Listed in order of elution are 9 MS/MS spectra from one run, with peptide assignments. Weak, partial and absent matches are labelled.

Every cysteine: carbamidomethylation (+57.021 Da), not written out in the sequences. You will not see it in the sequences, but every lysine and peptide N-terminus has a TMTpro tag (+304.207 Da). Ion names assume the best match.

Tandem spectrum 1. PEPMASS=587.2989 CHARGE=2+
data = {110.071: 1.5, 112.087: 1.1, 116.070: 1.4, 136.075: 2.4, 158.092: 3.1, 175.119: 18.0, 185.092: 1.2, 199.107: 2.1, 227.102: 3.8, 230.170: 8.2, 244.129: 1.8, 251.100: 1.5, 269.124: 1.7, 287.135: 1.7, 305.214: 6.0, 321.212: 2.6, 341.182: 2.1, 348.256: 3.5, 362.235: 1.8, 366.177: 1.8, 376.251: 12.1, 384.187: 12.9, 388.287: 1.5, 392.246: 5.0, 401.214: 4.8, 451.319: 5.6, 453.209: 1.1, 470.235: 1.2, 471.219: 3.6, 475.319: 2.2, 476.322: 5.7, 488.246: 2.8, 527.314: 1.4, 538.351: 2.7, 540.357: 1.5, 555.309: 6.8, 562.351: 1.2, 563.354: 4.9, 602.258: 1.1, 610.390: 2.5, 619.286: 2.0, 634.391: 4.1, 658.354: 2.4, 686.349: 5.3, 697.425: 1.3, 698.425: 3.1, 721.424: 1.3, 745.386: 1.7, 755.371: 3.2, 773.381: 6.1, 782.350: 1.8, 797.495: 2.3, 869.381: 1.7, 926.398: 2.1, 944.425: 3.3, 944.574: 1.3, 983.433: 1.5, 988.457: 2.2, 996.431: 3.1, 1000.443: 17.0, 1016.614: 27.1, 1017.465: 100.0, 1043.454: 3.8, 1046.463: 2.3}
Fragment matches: 175.119 y1 | 384.187 y3-17 | 555.309 b2 | 773.381 b4 | 305.214 cleaved tag | 686.349 b3 | 392.246 b1 | 401.214 y3 | 471.219 y4-17 | 755.371 b4-18 | 158.092 y1-17 | 488.246 y4 | 136.075 imm Y | 658.354 a3 | 619.286 y5 | 782.350 y6 | 287.135 y2-17 | 745.386 a4 | 527.314 a2 | 470.235 y4-18 | 602.258 y5-17 | 112.087 imm R-17
ID: SYMSPER
Estimated probability: 99%
Other possibilities: none in contention
Molecular formula: C44[13C]7H81N11[15N]2O16S | Precursor mass error: +1.0 ppm | Measured neutral mass: 1172.583 Da

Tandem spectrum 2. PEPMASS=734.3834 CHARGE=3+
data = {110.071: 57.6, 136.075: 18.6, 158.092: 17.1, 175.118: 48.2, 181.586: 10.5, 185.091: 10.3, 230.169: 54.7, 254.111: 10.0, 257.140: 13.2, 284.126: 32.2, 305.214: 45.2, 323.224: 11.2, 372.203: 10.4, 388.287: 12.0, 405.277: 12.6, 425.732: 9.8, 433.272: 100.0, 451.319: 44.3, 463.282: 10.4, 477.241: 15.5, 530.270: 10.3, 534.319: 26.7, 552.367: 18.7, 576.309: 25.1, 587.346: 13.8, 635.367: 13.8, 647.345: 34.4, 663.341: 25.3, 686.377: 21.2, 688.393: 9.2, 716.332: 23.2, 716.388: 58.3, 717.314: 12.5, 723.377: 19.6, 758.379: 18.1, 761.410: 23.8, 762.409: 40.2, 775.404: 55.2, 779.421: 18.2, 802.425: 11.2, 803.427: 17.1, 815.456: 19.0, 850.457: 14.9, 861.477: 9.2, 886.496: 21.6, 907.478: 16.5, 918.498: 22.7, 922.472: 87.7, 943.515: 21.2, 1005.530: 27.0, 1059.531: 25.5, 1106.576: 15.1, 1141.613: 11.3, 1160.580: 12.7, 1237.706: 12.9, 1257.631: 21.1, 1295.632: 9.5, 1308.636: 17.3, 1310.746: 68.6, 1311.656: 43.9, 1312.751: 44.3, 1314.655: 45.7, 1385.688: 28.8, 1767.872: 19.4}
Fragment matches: 175.118 y1 | 305.214 cleaved tag | 762.409 y8 | 1005.530 y11 | 534.319 b3 | 663.341 y7 | 576.309 y6 | 761.410 b6-18 | 918.498 y10 | 779.421 b6 | 158.092 y1-17 | 907.478 b8 | 1106.576 y12 | 850.457 b7 | 635.367 b4 | 463.282 b2 | 861.477 y9
ID: SAATSGAGSTTSGVVSGSLGSR
Estimated probability: 99%
Other possibilities: none in contention
Molecular formula: C82[13C]7H154N26[15N]2O36 | Precursor mass error: +1.3 ppm | Measured neutral mass: 2200.128 Da

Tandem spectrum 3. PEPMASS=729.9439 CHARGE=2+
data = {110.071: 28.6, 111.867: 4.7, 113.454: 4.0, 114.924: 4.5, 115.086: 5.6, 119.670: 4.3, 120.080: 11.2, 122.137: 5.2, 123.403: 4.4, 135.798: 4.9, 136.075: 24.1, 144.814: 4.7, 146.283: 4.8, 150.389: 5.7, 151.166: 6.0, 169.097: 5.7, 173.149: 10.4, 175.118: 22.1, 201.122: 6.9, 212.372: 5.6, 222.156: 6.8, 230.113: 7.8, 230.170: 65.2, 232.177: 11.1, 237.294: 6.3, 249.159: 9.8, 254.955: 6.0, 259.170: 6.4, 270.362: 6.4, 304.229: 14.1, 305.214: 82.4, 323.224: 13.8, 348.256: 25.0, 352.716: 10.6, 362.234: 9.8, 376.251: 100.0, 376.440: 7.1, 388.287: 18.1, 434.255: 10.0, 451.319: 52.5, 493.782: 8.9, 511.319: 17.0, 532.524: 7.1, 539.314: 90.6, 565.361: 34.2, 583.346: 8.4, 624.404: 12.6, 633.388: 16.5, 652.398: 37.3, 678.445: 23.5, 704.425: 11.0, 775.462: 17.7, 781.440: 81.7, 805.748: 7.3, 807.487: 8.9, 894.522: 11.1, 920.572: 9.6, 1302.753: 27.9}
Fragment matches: 376.251 b1 | 539.314 b2 | 305.214 cleaved tag | 781.440 b4 | 451.319 y1 | 652.398 b3 | 565.361 y2 | 348.256 a1 | 136.075 imm Y | 678.445 y3 | 511.319 a2 | 624.404 a3 | 894.522 b5 | 920.572 y5 | 807.487 y4
ID: AYIEINK
Estimated probability: 60%
Other possibilities: AYLEINK - 40%
I/L variants: identical fragment masses.
Measured neutral mass: 1457.873 Da

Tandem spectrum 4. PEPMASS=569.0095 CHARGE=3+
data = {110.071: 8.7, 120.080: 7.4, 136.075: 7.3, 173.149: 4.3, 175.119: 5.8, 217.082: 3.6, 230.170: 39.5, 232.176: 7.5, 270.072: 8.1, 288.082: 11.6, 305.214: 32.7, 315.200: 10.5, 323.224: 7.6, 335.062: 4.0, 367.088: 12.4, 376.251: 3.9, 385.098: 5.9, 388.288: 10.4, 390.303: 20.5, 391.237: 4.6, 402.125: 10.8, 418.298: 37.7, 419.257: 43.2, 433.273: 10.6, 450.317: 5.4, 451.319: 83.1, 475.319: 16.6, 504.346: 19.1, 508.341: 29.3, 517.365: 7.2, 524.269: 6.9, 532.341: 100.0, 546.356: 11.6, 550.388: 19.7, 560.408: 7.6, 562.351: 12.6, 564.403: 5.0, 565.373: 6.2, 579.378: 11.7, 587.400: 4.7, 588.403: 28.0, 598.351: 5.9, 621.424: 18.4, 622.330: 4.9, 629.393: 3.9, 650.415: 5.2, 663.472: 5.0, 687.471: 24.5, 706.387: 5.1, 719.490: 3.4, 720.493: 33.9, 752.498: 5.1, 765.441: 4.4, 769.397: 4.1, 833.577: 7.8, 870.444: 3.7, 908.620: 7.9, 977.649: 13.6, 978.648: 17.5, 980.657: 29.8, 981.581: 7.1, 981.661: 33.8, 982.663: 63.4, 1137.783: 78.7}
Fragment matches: 532.341 b2 | 451.319 y1 | 419.257 b1 | 305.214 cleaved tag | 504.346 a2 | 562.351 y2-17 | 579.378 y2 | 524.269 internal PPLTD | 650.415 y3 | 765.441 y4 | 629.393 b3
ID: NLPPLTDAQK
Estimated probability: 99%
Other possibilities: none in contention
Molecular formula: C64[13C]14H131N15[15N]4O22 | Precursor mass error: -0.0 ppm | Measured neutral mass: 1704.007 Da

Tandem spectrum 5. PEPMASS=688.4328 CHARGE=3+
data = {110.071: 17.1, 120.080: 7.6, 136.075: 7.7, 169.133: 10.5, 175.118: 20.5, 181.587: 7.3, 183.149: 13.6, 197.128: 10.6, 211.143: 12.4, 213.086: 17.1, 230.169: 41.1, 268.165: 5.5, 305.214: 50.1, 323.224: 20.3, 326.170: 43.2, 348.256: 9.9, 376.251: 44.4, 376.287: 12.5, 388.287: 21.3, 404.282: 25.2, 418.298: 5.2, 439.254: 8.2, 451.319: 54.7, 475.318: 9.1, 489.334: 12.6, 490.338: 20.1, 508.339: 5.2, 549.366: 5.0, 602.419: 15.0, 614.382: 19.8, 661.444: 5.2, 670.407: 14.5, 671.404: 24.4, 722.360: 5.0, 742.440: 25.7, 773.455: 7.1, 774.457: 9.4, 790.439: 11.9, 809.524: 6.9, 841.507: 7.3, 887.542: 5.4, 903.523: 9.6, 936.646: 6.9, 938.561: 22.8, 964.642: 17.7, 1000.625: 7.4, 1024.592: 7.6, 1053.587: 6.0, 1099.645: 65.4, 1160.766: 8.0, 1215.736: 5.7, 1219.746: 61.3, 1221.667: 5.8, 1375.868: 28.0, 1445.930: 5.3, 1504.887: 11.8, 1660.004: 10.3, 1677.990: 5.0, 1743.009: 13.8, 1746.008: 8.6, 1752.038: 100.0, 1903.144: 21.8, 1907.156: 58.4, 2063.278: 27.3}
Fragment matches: 1099.645 y11 | 305.214 cleaved tag | 2063.278 parent | 404.282 b1 | 175.118 y1 | 964.642 b4 | 376.287 a1 | 790.439 y8 | 1660.004 y14 | 903.523 y9 | 475.318 b2 | 1160.766 b6 | 936.646 a4 | 1445.930 b9
ID: VAGKPVLTAVSGVTR
Estimated probability: 99%
Other possibilities: none in contention
Molecular formula: C80[13C]14H165N21[15N]4O25 | Precursor mass error: +0.3 ppm | Measured neutral mass: 2062.277 Da

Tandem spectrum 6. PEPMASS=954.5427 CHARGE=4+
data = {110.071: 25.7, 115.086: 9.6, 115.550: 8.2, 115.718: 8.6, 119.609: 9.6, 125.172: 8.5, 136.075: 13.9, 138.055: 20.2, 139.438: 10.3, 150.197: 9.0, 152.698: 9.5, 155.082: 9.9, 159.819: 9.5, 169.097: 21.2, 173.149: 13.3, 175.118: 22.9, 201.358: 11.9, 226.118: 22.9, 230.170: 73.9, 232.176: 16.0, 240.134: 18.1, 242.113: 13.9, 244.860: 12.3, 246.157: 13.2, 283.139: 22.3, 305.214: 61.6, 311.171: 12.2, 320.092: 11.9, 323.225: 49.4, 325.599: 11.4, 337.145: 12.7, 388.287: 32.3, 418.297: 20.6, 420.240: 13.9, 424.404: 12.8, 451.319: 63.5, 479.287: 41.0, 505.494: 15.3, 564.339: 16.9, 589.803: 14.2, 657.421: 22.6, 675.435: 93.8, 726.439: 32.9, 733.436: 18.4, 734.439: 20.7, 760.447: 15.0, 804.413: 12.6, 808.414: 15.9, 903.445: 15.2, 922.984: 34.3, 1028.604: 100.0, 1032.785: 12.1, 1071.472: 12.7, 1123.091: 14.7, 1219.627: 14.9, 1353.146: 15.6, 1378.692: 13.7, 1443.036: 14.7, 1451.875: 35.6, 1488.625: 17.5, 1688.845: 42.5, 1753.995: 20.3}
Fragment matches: 1028.604 b9 | 675.435 b4 | 451.319 y1 | 305.214 cleaved tag | 1451.875 y8 | 726.439 y8^2 | 226.118 internal PAG | 657.421 b4-18 | 283.139 internal PAGG | 418.297 b1 | 240.134 internal AAP | 242.113 internal PGS | 311.171 internal AAPA
ID: LASVPAGGAVAVSAAPGSAAPAAGSAPAAAEEKK
Estimated probability: 60%
Other possibilities: none in contention
Measured neutral mass: 3814.142 Da

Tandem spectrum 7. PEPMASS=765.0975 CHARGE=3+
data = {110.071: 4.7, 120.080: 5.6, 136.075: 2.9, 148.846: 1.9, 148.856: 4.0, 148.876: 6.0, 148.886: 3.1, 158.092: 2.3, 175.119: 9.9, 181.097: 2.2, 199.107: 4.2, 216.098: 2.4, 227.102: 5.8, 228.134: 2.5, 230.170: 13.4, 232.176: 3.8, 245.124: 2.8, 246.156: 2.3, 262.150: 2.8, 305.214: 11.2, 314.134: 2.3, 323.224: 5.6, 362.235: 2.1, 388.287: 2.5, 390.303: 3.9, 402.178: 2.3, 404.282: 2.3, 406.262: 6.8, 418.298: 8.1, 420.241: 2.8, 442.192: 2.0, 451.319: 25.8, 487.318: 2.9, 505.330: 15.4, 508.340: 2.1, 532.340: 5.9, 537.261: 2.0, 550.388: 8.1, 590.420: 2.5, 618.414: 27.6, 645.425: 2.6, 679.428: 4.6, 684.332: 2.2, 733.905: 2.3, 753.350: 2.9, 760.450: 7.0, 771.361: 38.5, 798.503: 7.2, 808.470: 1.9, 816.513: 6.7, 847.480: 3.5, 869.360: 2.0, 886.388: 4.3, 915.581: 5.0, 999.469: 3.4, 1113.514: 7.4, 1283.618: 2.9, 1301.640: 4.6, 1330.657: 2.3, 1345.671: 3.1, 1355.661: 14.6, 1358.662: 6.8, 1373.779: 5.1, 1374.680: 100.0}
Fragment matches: 618.414 b3 | 451.319 y1 | 505.330 b2 | 305.214 cleaved tag | 550.388 y2 | 798.503 b5-18 | 406.262 b1 | 816.513 b5 | 915.581 b6 | 679.428 y3 | 487.318 b2-18 | 590.420 a3 | 314.134 internal PES | 442.192 internal PESQ | 808.470 y4
ID: TVLPTVPESQEEEVK
Estimated probability: 99%
Other possibilities: none in contention
Molecular formula: C89[13C]14H171N19[15N]4O34 | Precursor mass error: -0.1 ppm | Measured neutral mass: 2292.271 Da
Probable co-eluting peptide: LNLDSFSSTSR, charge 2, m/z 765.91; its peaks: 175.119 y1 | 262.150 y2 | 532.340 b2 | 537.261 y5 | 645.425 b3 | 684.332 y6 | 760.450 b4 | 771.361 y7 | 847.480 b5 | 886.388 y8 | 999.469 y9 | 1113.514 y10

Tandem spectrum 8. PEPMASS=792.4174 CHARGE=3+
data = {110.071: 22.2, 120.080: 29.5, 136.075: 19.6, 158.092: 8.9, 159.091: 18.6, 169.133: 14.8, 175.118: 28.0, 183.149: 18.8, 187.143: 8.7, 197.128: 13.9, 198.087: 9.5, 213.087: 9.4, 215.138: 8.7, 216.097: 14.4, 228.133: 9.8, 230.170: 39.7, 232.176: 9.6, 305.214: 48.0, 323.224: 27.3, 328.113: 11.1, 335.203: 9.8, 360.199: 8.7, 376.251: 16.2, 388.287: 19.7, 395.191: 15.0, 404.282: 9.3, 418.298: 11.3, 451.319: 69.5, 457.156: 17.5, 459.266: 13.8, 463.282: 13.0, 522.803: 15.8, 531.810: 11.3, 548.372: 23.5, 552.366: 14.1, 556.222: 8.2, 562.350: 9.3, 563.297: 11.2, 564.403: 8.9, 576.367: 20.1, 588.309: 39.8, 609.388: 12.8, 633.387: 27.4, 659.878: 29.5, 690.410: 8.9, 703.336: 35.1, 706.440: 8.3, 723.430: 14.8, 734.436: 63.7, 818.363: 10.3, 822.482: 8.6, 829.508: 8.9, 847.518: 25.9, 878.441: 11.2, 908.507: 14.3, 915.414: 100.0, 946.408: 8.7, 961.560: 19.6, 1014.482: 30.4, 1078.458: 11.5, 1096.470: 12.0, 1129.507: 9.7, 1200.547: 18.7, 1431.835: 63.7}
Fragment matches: 915.414 y8 | 734.436 b5 | 305.214 cleaved tag | 588.309 y5 | 703.336 y6 | 1014.482 y9 | 175.118 y1 | 633.387 b4 | 847.518 b6 | 548.372 a3 | 576.367 b3 | 961.560 b7 | 1200.547 y11 | 457.156 internal PDDE | 376.251 b1 | 169.133 internal VP-28 | 216.097 internal NT | 197.128 internal VP | 459.266 y4 | 463.282 b2 | 328.113 internal PDD | 818.363 y7 | 228.133 internal LN | 1129.507 y10 | 198.087 internal NT-18 | 213.087 internal PD | 829.508 b6-18 | 158.092 y1-17 | 360.199 y3 | 187.143 internal TL-28 | 215.138 internal TL | 706.440 a5 | 556.222 internal PDDEV
ID: ASLGTLNTLADVPDDEVQGR
Estimated probability: 99%
Other possibilities: none in contention
Molecular formula: C94[13C]7H168N26[15N]2O37 | Precursor mass error: +0.1 ppm | Measured neutral mass: 2374.230 Da

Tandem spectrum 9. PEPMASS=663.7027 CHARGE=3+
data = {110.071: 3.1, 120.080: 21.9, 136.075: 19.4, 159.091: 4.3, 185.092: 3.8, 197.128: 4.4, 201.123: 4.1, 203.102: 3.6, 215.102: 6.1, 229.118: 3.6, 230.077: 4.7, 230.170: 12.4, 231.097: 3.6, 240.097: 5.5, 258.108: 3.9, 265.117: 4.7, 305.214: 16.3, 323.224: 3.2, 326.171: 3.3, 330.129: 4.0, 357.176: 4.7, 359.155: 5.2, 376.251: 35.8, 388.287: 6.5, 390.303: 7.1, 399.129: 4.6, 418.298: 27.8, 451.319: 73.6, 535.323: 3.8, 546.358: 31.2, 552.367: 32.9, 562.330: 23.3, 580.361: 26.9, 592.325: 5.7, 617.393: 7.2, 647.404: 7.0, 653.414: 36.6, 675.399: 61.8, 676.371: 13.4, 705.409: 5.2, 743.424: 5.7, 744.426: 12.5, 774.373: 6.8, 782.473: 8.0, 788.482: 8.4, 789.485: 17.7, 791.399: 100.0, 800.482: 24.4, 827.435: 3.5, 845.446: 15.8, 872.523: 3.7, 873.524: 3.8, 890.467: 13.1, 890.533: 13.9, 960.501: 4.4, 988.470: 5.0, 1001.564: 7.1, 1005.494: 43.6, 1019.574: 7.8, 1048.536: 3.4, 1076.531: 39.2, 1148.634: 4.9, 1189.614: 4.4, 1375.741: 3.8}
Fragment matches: 791.399 b4 | 451.319 y1 | 1005.494 b6 | 1076.531 b7 | 653.414 y3 | 376.251 b1 | 552.367 y2 | 800.482 y4 | 562.330 b2 | 120.080 imm F | 305.214 cleaved tag | 676.371 b3 | 890.467 b5 | 782.473 y4-18 | 774.373 b4-17 | 215.102 internal DV | 988.470 b6-17 | 230.077 internal ND | 1189.614 b8 | 159.091 imm W | 330.129 internal DVD | 185.092 internal TT-18 | 203.102 internal TT | 1048.536 a7
ID: AWNDVDALFTTK
Estimated probability: 99%
Other possibilities: none in contention
Molecular formula: C79[13C]14H143N17[15N]4O26 | Precursor mass error: -0.1 ppm | Measured neutral mass: 1988.086 Da

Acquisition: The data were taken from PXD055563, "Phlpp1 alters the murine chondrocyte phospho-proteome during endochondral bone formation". The sample was taken from Mus musculus. Sample details: material: chondrocytes; extract: total protein (unenriched); fraction: 10. Digestion protease: trypsin. Instrument: Orbitrap Fusion Lumos.